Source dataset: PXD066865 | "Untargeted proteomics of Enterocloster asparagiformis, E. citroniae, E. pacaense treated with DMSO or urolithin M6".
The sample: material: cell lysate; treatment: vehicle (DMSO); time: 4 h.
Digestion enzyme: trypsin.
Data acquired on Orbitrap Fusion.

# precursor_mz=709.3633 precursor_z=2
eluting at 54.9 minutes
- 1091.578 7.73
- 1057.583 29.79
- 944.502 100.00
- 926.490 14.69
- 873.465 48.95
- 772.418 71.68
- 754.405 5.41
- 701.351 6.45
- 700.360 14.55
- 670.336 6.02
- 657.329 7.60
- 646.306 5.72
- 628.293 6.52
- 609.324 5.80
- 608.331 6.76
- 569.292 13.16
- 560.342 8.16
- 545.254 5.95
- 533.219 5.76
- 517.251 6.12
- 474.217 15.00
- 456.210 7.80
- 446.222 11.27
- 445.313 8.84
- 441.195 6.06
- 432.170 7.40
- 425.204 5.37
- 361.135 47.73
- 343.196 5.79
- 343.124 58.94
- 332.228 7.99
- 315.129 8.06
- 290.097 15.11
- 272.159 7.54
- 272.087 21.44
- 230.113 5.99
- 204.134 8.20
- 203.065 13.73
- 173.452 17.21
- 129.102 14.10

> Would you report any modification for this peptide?
The answer is no.

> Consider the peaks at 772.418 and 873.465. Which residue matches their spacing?
Taking the difference yields 101.047, in agreement with threonine (T), residue mass 101.048.

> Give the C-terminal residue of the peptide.
Lysine, written K.

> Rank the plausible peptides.
SDSAIATPDDLKGK (0.99)

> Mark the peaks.
204.134 is y2 +GK, 332.228 is y3 +K, 445.313 is y4 +L, 560.342 is y5 +D, 772.418 is y7 +PD, 873.465 is y8 +T, 944.502 is y9 +A, 1057.583 is y10 +I, 608.331 is y12++ +SA, 203.065 is b2 +SD, 290.097 is b3 +S, 361.135 is b4 +A, 474.217 is b5 +I, 545.254 is b6 +A, 646.306 is b7 +T, 129.102 is y1-H2O, 754.405 is y7-H2O, 926.490 is y9-H2O, 657.329 is y13-NH3++, 272.087 is b3-H2O, 343.124 is b4-H2O, 456.210 is b5-H2O, 628.293 is b7-H2O, 446.222 is a5, 700.360 is parent-H2O++, 272.159 is SAI internal, 343.196 is SAIA internal, 441.195 is PDDL internal, 569.292 is PDDLK internal

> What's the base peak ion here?
That's y9 at m/z 944.502, in other words the last 9 residues (ATPDDLKGK), charge 1+.

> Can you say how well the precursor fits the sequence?
Theoretical m/z 709.3621; mass error +1.7 ppm.

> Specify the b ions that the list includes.
b2, b3, b4, b5, b6 and b7.

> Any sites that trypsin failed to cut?
1 missed, following K12.